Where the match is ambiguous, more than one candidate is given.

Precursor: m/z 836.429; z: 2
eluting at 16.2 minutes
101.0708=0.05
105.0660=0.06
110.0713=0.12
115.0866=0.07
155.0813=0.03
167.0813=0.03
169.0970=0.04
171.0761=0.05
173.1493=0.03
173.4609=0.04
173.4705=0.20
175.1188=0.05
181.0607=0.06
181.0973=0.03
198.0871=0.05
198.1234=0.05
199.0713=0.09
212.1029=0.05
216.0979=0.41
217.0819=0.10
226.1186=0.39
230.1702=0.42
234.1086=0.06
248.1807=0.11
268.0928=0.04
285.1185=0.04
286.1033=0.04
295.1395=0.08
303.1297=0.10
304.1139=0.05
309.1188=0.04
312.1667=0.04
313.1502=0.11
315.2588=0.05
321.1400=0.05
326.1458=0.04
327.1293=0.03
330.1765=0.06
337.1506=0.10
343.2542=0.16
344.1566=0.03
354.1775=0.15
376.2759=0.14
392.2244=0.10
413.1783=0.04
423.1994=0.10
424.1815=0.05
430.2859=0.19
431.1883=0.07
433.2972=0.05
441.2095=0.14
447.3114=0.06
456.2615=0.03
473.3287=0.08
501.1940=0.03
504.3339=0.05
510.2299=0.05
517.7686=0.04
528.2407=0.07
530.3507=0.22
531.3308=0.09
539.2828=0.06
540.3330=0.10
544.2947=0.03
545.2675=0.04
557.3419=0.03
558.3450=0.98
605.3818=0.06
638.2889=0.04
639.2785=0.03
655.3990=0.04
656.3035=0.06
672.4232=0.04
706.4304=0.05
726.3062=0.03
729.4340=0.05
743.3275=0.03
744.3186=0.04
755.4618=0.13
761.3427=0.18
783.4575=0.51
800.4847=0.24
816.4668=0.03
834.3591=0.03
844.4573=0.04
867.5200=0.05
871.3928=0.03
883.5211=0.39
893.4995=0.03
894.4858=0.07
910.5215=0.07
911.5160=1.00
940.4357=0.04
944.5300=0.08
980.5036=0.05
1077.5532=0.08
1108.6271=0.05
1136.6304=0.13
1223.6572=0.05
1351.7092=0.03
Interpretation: [+229.1629]-LSQPQQPQSQSQS
How sure: very high, 99%
Explained intensity: 66%
Backbone bonds with an ion: 10 of 12
From protein: Uncharacterized protein (CTHT_0010920, G0S0R0)
Protein positions: 331-343
Taxon: Chaetomium thermophilum
Observed mass: 1670.843 Da
Peptide ends: one end was not made by the enzyme
Assignments: [(101.07, "immonium Q"), (198.12, "internal-QP-CO"), (216.10, "y2-H2O"), (217.08, "y2-NH3"), (226.12, "internal-QP"), (230.17, "tag ion"), (234.11, "y2"), (295.14, "internal-SQP-H2O"), (303.13, "y3-H2O"), (304.11, "y3-NH3"), (313.15, "internal-SQP"), (315.26, "a1"), (321.14, "y3"), (326.15, "internal-QSQ-H2O"), (343.25, "b1"), (344.16, "internal-QSQ"), (354.18, "internal-QPQ"), (430.29, "b2"), (431.19, "y4-H2O"), (441.21, "internal-SQPQ"), (528.24, "internal-PQSQS"), (530.35, "a3"), (540.33, "b3-H2O"), (558.35, "b3"), (655.40, "b4"), (656.30, "internal-PQSQSQ"), (743.33, "y7-H2O"), (744.32, "y7-NH3"), (755.46, "a5"), (761.34, "y7"), (783.46, "b5"), (871.39, "y8-H2O"), (883.52, "a6"), (893.50, "b6-H2O"), (894.49, "b6-NH3"), (911.52, "b6"), (1108.63, "a8"), (1136.63, "b8"), (1223.66, "b9"), (1351.71, "b10")]

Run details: The origin of the sample is Thermochaetoides thermophila. Conditions of this sample: strain: CGMCC 3.17990; material: mycelium; medium: CCM medium; time: 3 days growth; temperature: 30, 50 and 55 °C mixed in one TMT set; fraction: 2. The proteins underwent trypsin digestion. Instrument: Q Exactive Plus, HCD.